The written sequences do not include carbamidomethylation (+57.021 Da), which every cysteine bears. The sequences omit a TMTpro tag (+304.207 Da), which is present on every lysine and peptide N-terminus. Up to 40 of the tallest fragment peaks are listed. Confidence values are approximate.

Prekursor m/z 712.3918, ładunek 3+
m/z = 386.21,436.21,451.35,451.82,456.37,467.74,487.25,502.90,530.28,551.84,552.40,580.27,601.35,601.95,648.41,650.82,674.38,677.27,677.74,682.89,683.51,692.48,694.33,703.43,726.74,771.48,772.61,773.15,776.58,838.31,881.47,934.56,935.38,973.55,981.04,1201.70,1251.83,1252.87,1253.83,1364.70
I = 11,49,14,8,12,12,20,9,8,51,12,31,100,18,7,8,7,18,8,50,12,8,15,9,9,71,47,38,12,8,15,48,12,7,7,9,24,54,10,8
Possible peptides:
#1 LGGCPLAEVYPFAPLAR (prob. 90%)
Formula: C93[13C]7H156N22[15N]2O25S
Precursor error: -1.6 ppm
Matched intensity: 46%
Backbone bonds with an ion: 8 of 16
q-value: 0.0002
Protein match: Diacylglycerol O-acyltransferase (KY5_7376, A0A291QLP0)
Location: 352-368
Precursor neutral mass: 2134.154 Da
Residues the ladder does not order: L1-C4, P5-L6, P11-A13, P14-A16
Fragment assignments: 451.82 -> b6(2+); 456.37 -> y4; 467.74 -> y8(2+); 551.84 -> b8(2+); 601.35 -> b9(2+); 682.89 -> b10(2+); 692.48 -> b4; 771.48 -> y7; 934.56 -> y8; 935.38 -> y8 13C; 973.55 -> b7; 981.04 -> b16(2+); 1201.70 -> b9; 1364.70 -> b10

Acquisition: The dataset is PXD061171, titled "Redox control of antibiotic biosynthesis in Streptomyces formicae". Sample source (organism): Streptomyces formicae. Sample conditions: material: whole-cell biomass; medium: SFM agar; time: 5 days growth. Enzymatic digestion was performed using trypsin. Instrument and fragmentation method: Orbitrap Eclipse, CID. MS2 resolution: low (0.5 m/z tolerance).